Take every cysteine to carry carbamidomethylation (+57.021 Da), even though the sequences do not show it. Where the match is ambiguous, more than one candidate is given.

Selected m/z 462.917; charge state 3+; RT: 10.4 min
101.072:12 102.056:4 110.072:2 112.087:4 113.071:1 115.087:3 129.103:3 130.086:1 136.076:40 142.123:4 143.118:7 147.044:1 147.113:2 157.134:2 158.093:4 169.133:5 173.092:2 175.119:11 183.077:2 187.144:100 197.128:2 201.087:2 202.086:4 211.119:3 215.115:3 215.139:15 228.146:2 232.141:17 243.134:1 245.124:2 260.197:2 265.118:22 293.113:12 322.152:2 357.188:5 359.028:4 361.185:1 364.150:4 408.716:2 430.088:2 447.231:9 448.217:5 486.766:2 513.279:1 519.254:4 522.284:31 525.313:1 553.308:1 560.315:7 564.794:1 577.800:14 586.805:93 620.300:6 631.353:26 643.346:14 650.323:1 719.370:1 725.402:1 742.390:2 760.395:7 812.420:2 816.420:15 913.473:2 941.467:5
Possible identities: {"TLEARPVTASEGR": 0.99}
Molecular formula: C57H99N19O21
Explained intensity: 64%
Source protein: Aminopeptidase (MXAN_1197, Q1DD17)
Observed mass: 1385.729 Da
Order not shown by the fragments: none
Ions assigned:
102.056 immonium E
112.087 immonium R-17
158.093 y1-17
173.092 int(TA)
175.119 y1
183.077 int(EA-18)
187.144 a2
197.128 b2-18
201.087 int(EA)
215.115 y2-17
215.139 b2
228.146 int(AR)
232.141 y2
243.134 int(LE)
357.188 int(EAR)
361.185 y3
408.716 y8(2+)
448.217 y4
486.766 y9(2+)
513.279 y10-18(2+)
519.254 y5
522.284 y10(2+)
553.308 b5-18
577.800 y11-18(2+)
586.805 y11(2+)
620.300 y6
643.346 y12(2+)
719.370 y7
816.420 y8
Probably mixed in: YEALSNAR, 2+, precursor 462.23. Ions: b2 293.113, b3 364.150, y4 447.231, y5 560.315, y6 631.353, y7 760.395

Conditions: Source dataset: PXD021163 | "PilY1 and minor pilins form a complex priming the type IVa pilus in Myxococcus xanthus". The sample comes from Myxococcus xanthus DK 1622. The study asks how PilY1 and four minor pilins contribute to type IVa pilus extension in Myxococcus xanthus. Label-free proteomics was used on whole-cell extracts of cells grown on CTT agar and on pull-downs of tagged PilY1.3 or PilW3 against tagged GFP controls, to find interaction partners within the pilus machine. The proteins were cleaved with trypsin. MS instrument: Q Exactive.